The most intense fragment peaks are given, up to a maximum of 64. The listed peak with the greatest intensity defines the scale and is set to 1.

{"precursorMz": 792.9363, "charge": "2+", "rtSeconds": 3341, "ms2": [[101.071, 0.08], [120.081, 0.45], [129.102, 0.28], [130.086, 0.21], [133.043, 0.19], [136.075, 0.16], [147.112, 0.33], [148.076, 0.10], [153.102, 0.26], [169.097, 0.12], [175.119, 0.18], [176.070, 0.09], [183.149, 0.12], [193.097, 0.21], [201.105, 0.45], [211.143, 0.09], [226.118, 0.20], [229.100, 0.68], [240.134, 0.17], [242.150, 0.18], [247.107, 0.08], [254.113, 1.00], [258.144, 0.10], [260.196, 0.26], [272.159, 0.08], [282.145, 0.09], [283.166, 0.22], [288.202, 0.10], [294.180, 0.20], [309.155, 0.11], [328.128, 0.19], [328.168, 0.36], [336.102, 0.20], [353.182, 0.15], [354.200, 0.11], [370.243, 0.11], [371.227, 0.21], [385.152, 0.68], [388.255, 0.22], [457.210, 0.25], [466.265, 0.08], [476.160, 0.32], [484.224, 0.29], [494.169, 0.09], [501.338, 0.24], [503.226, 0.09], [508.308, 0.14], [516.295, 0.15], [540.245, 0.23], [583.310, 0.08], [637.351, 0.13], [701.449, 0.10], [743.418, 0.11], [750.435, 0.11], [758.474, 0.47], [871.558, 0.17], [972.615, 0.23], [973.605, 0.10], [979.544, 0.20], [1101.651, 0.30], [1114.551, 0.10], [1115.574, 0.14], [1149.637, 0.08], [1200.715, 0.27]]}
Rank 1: [Acetyl]-NPMVETLGTVLQLK
Confidence in the match: firm
Elemental formula: C70H121N17O22S
Calculated monoisotopic mass: 1583.8593 Da
Precursor error: -0.8 ppm
Intensity explained: 47%
Bonds covered: 10 of 13
Protein match: Tyrosine-protein phosphatase non-receptor type 11 (PTPN11, Q06124)
Protein positions: 200-213
Protein's organism: Homo sapiens
Peak annotations: b2 254.11, b3 385.15, y7 758.47, int(PMV) 328.17, y1 147.11, y10 1101.65, b4 484.22, y1-H2O 129.10, y11 1200.72, y2 260.20, int(PMVE) 457.21, y4 501.34, y3 388.26, y3-NH3 371.23, y1-NH3 130.09, a2 226.12, y8 871.56, int(GTV-H2O) 240.13, y3-H2O 370.24, int(GTV) 258.14, y6 701.45, int(TLG) 272.16, Q immonium 101.07

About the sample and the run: This one is from Homo sapiens. Experimental condition: run type: fraction series; material: post-mortem brain tissue; clinical group: dementia; fraction: ERLIC fraction 04. Proteins were proteolysed with trypsin. Tandem mass spectra were obtained by HCD.